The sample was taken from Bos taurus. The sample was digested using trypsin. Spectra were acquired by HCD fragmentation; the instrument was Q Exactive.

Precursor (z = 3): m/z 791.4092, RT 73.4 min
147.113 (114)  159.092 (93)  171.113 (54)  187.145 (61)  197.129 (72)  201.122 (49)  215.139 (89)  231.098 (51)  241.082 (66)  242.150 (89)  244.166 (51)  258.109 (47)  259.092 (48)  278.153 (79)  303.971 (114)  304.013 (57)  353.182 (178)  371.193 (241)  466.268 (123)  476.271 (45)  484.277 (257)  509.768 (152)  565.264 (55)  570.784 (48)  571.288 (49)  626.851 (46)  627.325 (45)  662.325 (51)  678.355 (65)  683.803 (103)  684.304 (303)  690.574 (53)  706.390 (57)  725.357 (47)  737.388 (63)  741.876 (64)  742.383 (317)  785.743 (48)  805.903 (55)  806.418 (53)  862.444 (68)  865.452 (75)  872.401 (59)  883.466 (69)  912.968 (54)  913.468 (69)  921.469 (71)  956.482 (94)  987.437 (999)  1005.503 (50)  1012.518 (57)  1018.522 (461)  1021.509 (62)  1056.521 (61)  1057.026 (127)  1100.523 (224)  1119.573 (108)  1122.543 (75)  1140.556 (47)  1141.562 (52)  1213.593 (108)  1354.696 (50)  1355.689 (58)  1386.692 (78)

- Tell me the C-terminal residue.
  Lysine (K).

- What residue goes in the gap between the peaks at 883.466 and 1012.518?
  A difference of 129.052 is observed; it matches glutamate (E), residue mass 129.043.

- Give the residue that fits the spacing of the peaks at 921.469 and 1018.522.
  Between the peaks lies a gap of 97.053, matching proline (P), for which the residue mass is 97.053.

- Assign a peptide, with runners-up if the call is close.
  EEINRIQEQLTPSQMVSLEK
Confidence in the match: near certain

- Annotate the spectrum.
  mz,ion
147.113,y1
476.271,y4
706.390,y6
921.469,y8
1018.522,y9
509.768,y9²⁺
1119.573,y10
259.092,b2
883.466,b7
1012.518,b8
1140.556,b9
570.784,b9²⁺
627.325,b10²⁺
1354.696,b11
241.082,b2-H2O
737.388,b6-H2O
865.452,b7-H2O
1122.543,b9-H2O
231.098,a2
785.743,prec-NH3³⁺
353.182,int. IQE-H2O
371.193,int. IQE
571.288,b9²⁺+i
1141.562,b9+i
1355.689,b11+i

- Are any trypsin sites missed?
  1 left uncut: after R5.

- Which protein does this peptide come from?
  Transcription factor A, mitochondrial (TFAM, Q0II87), residues 112 to 131.